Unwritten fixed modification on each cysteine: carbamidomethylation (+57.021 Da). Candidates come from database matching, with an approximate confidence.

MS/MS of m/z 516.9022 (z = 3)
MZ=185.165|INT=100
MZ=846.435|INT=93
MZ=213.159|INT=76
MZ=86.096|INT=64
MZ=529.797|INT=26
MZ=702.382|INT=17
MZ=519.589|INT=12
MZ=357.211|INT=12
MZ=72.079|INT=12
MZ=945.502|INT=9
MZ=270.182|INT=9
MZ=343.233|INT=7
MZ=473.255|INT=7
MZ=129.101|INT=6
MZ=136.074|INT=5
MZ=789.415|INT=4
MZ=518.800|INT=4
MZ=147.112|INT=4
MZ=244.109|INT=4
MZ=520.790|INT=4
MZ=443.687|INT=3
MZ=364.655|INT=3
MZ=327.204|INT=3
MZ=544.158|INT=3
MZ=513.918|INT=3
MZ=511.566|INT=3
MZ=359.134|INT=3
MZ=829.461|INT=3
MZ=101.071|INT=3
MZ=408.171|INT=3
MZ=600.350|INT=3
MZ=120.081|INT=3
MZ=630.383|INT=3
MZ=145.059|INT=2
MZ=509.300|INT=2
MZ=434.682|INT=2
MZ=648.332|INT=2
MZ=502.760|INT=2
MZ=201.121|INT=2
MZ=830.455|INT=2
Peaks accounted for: 147.112 y1, 630.383 y5, 544.158 b4, 129.101 y1-H2O, 86.096 immonium L/I, 101.071 immonium Q, 136.074 immonium Y
Best hit: CMHDPDYEQLLK - fairly confident
Formula: C66H101N17O22S2
Monoisotopic mass: 1547.6749 Da
Precursor error: +6.4 ppm
Bonds covered: 3 of 11
Precursor neutral mass: 1547.685 Da
Order taken from the database: C1-D4, P5-Y7, E8-L11

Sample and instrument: Sample species: Equus caballus. The sample: material: spermatozoa; method: UHPLC-Q-TOF MS/MS, positive mode. The digest was prepared with trypsin. The experiment used CID for fragmentation.